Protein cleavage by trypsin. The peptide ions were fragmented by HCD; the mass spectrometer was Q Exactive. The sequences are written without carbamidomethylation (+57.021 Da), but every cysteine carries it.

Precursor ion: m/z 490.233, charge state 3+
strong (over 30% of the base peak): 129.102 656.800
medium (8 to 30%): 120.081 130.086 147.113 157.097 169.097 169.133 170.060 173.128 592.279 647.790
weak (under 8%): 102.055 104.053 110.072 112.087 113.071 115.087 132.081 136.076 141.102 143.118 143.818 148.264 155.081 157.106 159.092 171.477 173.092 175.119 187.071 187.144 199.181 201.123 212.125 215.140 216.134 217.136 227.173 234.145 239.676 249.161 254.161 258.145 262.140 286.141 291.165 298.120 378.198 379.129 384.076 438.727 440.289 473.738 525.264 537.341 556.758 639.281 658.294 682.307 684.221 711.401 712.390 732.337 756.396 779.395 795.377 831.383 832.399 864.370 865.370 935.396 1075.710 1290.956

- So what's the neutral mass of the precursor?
  Subtract 1.00728 from the m/z and multiply the result by 3: 1467.677 Da.

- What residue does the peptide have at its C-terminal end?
  Lysine [K].

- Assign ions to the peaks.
  imm E at 102.06, imm M at 104.05, imm R-NH3 at 112.09, imm F at 120.08, a2 at 129.10, y1-NH3 at 130.09, y1 at 147.11, b2 at 157.10, y2-H2O at 216.13, y2 at 234.15, a3 at 258.15, b3 at 286.14, y3 at 291.17, y4 at 378.20, y5 at 525.26, y10²⁺ at 556.76, y11²⁺ at 592.28, y6-NH3 at 639.28, y12-H2O²⁺ at 647.79, y12²⁺ at 656.80, b8-H2O at 795.38

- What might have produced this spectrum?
  GVEAARDNMFSGSK
Probability: 99%

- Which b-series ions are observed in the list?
  b2 and b3.